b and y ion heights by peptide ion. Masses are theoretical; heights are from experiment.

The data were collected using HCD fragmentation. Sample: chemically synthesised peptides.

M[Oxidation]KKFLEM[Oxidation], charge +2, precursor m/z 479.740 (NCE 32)
"166.053","100.0"(y1) "276.138","8.0"(b2)
"295.096","9.0"(y2) "397.217","3.0"(b6++)
"404.233","5.0"(b3) "406.223","5.0"(y6++)
"551.301","7.0"(b4) "555.248","3.0"(y4)
"664.385","10.0"(b5) "683.343","19.0"(y5)
"793.428","13.0"(b6) "811.438","6.0"(y6)

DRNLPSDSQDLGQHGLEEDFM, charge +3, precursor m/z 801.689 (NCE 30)
"150.058","69.7"(y1) "272.135","4.5"(b2)
"297.127","38.2"(y2) "298.661","2.2"(b5++)
"386.178","6.7"(b3) "399.691","3.4"(b7++)
"412.154","2.2"(y3) "443.207","4.5"(b8++)
"499.262","44.9"(b4) "564.749","5.6"(b10++)
"621.291","2.2"(b11++) "683.347","10.1"(b6)
"713.831","3.4"(b13++) "782.361","13.5"(b14++)
"798.374","31.5"(b7) "810.872","25.9"(b15++)
"867.414","25.9"(b16++) "885.406","6.7"(b8)
"931.935","25.9"(b17++) "996.456","21.4"(b18++)
"1013.465","7.9"(b9) "1053.970","100.0"(b19++)
"1127.504","18.0"(b20++) "1128.492","33.7"(b10)
"1162.483","4.5"(y10) "1241.576","5.6"(b11)
"1298.597","3.4"(b12) "1426.656","11.2"(b13)

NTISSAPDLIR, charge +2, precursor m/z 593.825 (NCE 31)
"175.119","4.0"(y1) "216.098","37.0"(b2)
"288.203","1.0"(y2) "307.187","2.0"(y5++)
"329.182","11.0"(b3) "401.287","8.0"(y3)
"416.214","4.0"(b4) "613.367","30.0"(y5)
"684.404","12.0"(y6) "771.436","28.0"(y7)
"858.468","100.0"(y8) "971.552","36.0"(y9)

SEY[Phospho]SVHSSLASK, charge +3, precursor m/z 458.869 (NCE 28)
"147.113","18.0"(y1) "217.082","24.0"(b2)
"234.145","22.0"(y2) "305.182","10.0"(y3)
"365.198","23.0"(y7++) "392.139","6.0"(b6++)
"414.732","7.0"(y8++) "418.266","5.0"(y4)
"435.655","1.0"(b7++) "460.112","6.0"(b3)
"479.171","4.0"(b8++) "505.298","12.0"(y5)
"547.144","2.0"(b4) "579.763","100.0"(y10++)
"592.330","41.0"(y6) "644.284","15.0"(y11++)
"729.389","17.0"(y7) "828.457","1.0"(y8)
"957.335","1.0"(b8)

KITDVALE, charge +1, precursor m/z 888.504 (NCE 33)
"148.060","6.3"(y1) "242.186","18.9"(b2)
"261.145","13.7"(y2) "332.182","6.3"(y3)
"343.234","36.8"(b3) "431.250","3.2"(y4)
"458.261","92.6"(b4) "557.329","88.4"(b5)
"628.366","100.0"(b6) "647.325","5.3"(y6)
"741.451","85.3"(b7)

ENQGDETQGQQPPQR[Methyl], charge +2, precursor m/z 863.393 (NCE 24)
"189.135","5.0"(y1) "372.151","3.0"(b3)
"414.246","6.0"(y3) "511.299","100.0"(y4)
"544.200","3.0"(b5) "639.357","16.0"(y5)
"673.242","3.0"(b6) "741.850","12.0"(y13++)
"767.416","3.0"(y6) "774.290","3.0"(b7)
"798.872","1.0"(y14++) "824.437","22.0"(y7)
"902.349","5.0"(b8) "952.496","9.0"(y8)
"959.370","1.0"(b9) "1053.544","10.0"(y9)
"1087.429","5.0"(b10) "1182.586","4.0"(y10)
"1215.487","25.0"(b11) "1297.613","2.0"(y11)
"1354.635","5.0"(y12) "1537.651","1.0"(b14)